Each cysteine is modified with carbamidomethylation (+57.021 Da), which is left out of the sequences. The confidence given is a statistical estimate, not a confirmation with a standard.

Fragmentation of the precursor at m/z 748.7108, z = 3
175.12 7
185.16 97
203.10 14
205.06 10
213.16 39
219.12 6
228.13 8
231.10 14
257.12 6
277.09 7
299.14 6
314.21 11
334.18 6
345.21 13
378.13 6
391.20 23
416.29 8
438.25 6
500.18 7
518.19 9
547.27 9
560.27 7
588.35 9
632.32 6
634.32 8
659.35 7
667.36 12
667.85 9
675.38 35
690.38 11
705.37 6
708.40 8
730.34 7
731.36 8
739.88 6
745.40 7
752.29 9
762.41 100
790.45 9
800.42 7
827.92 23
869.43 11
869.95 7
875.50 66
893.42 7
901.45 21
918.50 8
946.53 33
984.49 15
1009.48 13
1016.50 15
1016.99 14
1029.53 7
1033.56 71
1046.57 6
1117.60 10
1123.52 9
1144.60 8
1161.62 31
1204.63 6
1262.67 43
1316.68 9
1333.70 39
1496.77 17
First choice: LVTEM[+15.9949]GTYATQSALSSSRPTK, 99%
Modified residues: oxidation on M5; Formula: C94H158N26O35S; Precursor mass error: +0.1 ppm; Explained intensity: 70%; Backbone bonds with an ion: 15 of 20; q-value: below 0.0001; Protein: Coatomer subunit beta (COPB1, P53618); Position in protein: 514-534; Order not fixed by the main ion series: L1-V2, G6-T7, S17-R18, P19-K21
Peak assignments: a2+ at 185.16 | int(TE-CO) at 203.10 | int(M[+15.9949]G) at 205.06 | b2+ at 213.16 | int(TE) at 231.10 | int(EM[+15.9949]) at 277.09 | b3+ at 314.21 | y3+ at 345.21 | int(TEM[+15.9949]) at 378.13 | y8++ at 438.25 | y5+ at 588.35 | y13++ at 667.36 | y6+ at 675.38 | b7-H2O+ at 730.34 | y14-H2O++ at 739.88 | y7+ at 762.41 | y16++ at 827.92 | y8+ at 875.50 | y17++ at 901.45 | y9+ at 946.53 | y10+ at 1033.56 | y11-NH3+ at 1144.60 | y11+ at 1161.62 | y12+ at 1262.67 | y13-NH3+ at 1316.68 | y13+ at 1333.70 | y14+ at 1496.77

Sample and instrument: The sample was prepared from Homo sapiens. Lysates click-reacted with TAMRA-biotin azide, streptavidin agarose enrichment, on-bead reduction, alkylation and trypsin digestion; nanoLC (50 cm PepMap, 155-min ACN gradient) on Orbitrap Fusion Lumos; Sequest HT search in Proteome Discoverer 2.2. Experimental condition: strain: OSU-CLL; material: cells; treatment: alkyne-tagged analog 19; time: 2 h; extract: click-chemistry biotin azide streptavidin pull-down, tryptic digest. Protease used: trypsin. Acquisition details: instrument Orbitrap Fusion Lumos, fragmentation HCD.